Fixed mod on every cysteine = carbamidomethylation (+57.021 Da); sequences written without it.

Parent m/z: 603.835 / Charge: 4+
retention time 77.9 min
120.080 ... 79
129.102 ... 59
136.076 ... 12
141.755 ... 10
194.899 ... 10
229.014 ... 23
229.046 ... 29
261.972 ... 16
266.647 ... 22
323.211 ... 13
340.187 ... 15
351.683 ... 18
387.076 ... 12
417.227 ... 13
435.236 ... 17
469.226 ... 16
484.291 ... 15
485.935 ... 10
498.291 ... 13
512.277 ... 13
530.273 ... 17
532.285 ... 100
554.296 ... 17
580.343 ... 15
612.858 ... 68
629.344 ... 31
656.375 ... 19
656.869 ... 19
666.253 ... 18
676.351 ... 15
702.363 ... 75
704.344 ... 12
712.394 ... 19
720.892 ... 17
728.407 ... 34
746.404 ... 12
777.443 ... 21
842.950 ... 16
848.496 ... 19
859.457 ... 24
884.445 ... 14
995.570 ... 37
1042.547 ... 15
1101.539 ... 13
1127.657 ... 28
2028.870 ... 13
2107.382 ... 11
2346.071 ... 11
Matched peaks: {"435.236": "y3", "532.285": "y4", "266.647": "y4^2", "1127.657": "y10", "612.858": "y11^2", "656.375": "y12^2", "720.892": "y13^2", "777.443": "y14^2", "842.950": "y15^2", "530.273": "b4", "629.344": "b5", "728.407": "b6", "859.457": "b7", "417.227": "y3-H2O", "712.394": "y13-NH3^2", "120.080": "b2-H2O^2", "580.343": "PPKGVT internal", "136.076": "imm Y"}
Sequences that fit: {"KQICVVMLESPPKGVTIPYRP": 0.99}
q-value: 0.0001
Order taken from the database: K1-C4, P12-I17, Y19-P21

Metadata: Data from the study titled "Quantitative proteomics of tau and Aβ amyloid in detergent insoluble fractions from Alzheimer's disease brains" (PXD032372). The specimen is from Homo sapiens. Conditions of this sample: material: frontal cortex; clinical group: Alzheimer's disease. Digestion was done with Lys-N. Data were collected with HCD fragmentation on Orbitrap Eclipse.